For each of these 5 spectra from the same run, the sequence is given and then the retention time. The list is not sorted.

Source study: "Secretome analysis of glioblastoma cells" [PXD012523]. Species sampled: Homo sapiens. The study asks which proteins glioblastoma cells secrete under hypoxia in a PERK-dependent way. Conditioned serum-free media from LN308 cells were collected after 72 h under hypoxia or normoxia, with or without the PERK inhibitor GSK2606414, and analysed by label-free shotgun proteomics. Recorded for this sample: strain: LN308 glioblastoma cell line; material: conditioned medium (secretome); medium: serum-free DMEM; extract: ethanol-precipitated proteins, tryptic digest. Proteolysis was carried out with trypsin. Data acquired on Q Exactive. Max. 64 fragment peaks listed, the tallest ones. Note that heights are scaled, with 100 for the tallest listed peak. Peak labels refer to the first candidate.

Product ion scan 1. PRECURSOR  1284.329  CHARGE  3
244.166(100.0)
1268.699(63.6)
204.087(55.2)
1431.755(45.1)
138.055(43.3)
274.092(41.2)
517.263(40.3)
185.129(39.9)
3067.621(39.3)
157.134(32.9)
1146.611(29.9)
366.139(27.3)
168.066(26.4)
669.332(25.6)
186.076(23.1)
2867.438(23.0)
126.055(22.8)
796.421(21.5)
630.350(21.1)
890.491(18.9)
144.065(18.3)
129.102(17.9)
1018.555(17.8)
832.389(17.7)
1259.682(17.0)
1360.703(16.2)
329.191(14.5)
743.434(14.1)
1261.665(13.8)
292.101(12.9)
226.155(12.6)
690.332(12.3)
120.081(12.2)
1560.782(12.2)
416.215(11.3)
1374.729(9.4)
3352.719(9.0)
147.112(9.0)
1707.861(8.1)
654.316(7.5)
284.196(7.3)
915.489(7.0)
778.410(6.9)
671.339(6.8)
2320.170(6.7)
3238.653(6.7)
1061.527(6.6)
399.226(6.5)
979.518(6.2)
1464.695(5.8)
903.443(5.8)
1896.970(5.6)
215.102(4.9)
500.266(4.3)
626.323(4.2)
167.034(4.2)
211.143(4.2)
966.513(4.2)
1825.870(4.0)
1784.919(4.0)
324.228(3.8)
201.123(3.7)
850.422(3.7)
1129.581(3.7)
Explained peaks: 147.112 y1; 244.166 y2; 416.215 y4; 517.263 y5; 630.350 y6; 743.434 y7; 890.491 y8; 1018.555 y9; 1146.611 y10; 1259.682 y11; 1374.729 y12; 1431.755 y13; 1560.782 y14; 1707.861 y15; 1360.703 y24(2+); 2867.438 y25; 3067.621 y27; 185.129 b2; 284.196 b3; 399.226 b4; 500.266 b5; 671.339 b7; 129.102 y1-H2O; 226.155 y2-H2O; 1129.581 y10-NH3; 654.316 b7-NH3; 966.513 b10-H2O; 157.134 a2; 201.123 int(TV); 215.102 int(VD); 120.081 imm F
First choice: AIVDTNGITVFGTRILDEEVFEGDIQQFLITGDPK
Conf.: 99%
Retention time: 161.5 min

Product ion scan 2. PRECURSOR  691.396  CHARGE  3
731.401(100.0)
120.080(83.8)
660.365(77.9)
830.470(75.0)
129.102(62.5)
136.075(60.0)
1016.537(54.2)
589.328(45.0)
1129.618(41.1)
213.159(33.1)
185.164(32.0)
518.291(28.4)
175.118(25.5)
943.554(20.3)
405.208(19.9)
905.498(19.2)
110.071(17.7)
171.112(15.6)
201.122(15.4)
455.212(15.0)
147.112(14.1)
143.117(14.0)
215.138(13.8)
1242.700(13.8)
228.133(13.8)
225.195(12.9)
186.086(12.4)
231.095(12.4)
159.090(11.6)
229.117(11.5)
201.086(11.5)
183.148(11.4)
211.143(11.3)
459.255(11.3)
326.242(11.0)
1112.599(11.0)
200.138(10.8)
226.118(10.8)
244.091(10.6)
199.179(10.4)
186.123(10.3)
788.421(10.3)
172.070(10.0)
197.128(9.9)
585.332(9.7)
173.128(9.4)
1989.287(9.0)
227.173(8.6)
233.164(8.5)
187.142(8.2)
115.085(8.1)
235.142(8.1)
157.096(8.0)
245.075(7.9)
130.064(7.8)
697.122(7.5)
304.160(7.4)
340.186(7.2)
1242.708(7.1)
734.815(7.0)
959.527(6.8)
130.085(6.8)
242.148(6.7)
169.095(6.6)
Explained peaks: 175.118 y1; 304.160 y2; 405.208 y3; 518.291 y4; 589.328 y5; 731.401 y7; 830.470 y8; 943.554 y9; 213.159 b2; 326.242 b3; 660.365 b6; 788.421 b7; 1016.537 b9; 1129.618 b10; 1242.708 b11; 585.332 b5-H2O; 1112.599 b10-NH3; 185.164 a2; 143.117 int(VA-CO); 171.112 int(VA); 172.070 int(NG); 186.086 int(GQ); 187.142 int(LT-CO); 197.128 int(LT-H2O); 199.179 int(LI-CO); 201.122 int(LD-CO); 215.138 int(LT); 227.173 int(LI); 229.117 int(LD); 231.095 int(TE); 242.148 int(QL); 136.075 imm Y
First choice: VLIYNGQLDIIVAAALTER
Conf.: 99%
Retention time: 145.3 min

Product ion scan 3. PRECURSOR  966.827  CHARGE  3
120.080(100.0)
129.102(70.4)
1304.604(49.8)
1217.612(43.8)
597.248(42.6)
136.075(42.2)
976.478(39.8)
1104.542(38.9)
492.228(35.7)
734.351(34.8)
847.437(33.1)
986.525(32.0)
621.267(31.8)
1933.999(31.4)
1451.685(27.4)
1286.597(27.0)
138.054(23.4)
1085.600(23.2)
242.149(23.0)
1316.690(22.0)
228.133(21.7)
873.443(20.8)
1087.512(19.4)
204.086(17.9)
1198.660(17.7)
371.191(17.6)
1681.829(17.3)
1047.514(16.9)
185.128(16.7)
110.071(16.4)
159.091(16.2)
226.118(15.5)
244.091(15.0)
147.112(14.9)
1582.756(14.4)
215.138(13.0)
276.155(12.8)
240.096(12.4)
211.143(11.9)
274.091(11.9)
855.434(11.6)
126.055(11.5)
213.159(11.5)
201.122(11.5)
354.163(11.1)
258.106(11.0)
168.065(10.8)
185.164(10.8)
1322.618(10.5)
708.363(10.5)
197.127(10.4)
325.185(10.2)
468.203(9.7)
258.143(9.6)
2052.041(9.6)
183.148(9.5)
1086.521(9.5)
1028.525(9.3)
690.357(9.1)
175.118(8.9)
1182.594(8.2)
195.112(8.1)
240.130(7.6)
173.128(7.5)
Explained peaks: 147.112 y1; 276.155 y2; 492.228 y4; 621.267 y5; 734.351 y6; 847.437 y7; 976.478 y8; 1104.542 y9; 1217.612 y10; 1316.690 y11; 354.163 b3; 468.203 b4; 597.248 b5; 1047.514 b9; 1322.618 b12; 1582.756 b14; 1681.829 b15; 2052.041 b18; 129.102 y1-H2O; 258.143 y2-H2O; 1086.521 y9-H2O; 1087.512 y9-NH3; 1304.604 b12-H2O; 1451.685 b13-H2O; 185.164 int(LV-CO); 195.112 int(PP); 213.159 int(LV); 228.133 int(LN); 240.096 int(QE-H2O); 242.149 int(LQ); 244.091 int(NE); 258.106 int(QE); 371.191 int(LQE); 120.080 imm F
First choice: (-17.03)-QELNEPPKQSTSFLVLQEILESEEK
Conf.: 99%
Retention time: 138.7 min

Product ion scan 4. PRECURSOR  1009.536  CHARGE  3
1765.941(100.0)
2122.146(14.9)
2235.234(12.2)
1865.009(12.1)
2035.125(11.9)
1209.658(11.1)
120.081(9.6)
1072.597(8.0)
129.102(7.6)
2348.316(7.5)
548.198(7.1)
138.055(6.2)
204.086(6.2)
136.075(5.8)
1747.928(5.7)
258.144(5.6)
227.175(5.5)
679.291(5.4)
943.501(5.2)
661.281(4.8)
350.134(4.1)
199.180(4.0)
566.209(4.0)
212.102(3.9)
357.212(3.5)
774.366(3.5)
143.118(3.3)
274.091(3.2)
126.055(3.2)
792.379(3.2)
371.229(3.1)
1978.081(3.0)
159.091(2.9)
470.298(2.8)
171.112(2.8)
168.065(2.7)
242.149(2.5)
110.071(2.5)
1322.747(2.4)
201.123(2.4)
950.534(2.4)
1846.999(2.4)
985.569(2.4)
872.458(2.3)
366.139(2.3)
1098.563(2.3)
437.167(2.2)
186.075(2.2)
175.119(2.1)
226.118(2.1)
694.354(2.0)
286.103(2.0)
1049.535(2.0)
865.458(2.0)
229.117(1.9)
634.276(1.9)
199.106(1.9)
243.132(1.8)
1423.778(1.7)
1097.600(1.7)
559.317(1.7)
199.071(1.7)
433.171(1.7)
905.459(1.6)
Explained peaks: 175.119 y1; 559.317 y5; 985.569 y9; 1072.597 y10; 1209.658 y11; 1322.747 y12; 1423.778 y13; 1765.941 y17; 1865.009 y18; 1978.081 y19; 2035.125 y20; 2122.146 y21; 2235.234 y22; 2348.316 y23; 566.209 b5; 679.291 b6; 792.379 b7; 905.459 b8; 1747.928 y17-H2O; 1846.999 y18-H2O; 199.071 b2-H2O; 286.103 b3-H2O; 433.171 b4-H2O; 548.198 b5-H2O; 661.281 b6-H2O; 774.366 b7-H2O; 143.118 int(GL-CO); 171.112 int(GL); 199.180 int(II-CO); 201.123 int(LS); 227.175 int(II); 229.117 int(DI); 243.132 int(EI); 258.144 int(LSG); 350.134 int(SFD); 357.212 int(SGLV); 371.229 int(ILSG); 437.167 int(SSFD); 110.071 imm H; 120.081 imm F
First choice: ESSFDIILSGLVPGSTTLHSAEILAEIAR
Conf.: 99%
Retention time: 158.9 min

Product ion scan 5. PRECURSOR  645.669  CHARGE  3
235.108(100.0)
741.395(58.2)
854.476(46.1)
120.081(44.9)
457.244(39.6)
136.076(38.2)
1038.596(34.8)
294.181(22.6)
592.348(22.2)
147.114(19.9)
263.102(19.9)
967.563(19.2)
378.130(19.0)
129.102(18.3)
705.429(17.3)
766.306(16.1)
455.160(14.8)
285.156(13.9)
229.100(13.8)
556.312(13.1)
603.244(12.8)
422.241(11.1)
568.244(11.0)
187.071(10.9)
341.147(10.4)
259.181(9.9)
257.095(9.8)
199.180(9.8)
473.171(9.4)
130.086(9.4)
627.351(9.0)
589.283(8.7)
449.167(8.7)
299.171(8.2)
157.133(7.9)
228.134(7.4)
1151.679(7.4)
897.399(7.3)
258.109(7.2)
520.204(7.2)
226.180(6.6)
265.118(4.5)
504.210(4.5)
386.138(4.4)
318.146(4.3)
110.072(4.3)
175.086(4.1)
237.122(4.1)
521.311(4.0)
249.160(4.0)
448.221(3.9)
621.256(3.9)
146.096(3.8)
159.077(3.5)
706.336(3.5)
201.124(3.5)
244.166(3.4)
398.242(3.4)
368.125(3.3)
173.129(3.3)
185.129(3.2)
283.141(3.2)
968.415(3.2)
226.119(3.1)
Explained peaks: 147.114 y1; 294.181 y2; 457.244 y3; 556.312 y4; 627.351 y5; 741.395 y6; 854.476 y7; 967.563 y8; 1038.596 y9; 1151.679 y10; 263.102 b2; 378.130 b3; 449.167 b4; 520.204 b5; 621.256 b6; 897.399 b8; 129.102 y1-H2O; 130.086 y1-NH3; 603.244 b6-H2O; 766.306 b7-H2O; 235.108 a2; 157.133 int(LA-CO); 159.077 int(DA-CO); 185.129 int(LA); 187.071 int(DA); 228.134 int(IN); 237.122 int(TY-CO); 258.109 int(DAA); 265.118 int(TY); 285.156 int(NAV); 299.171 int(INA); 398.242 int(INAV); 448.221 int(NAVY); 120.081 imm F; 136.076 imm Y
First choice: DFDAATYLALINAVYFK
Conf.: 99%
Retention time: 173.0 min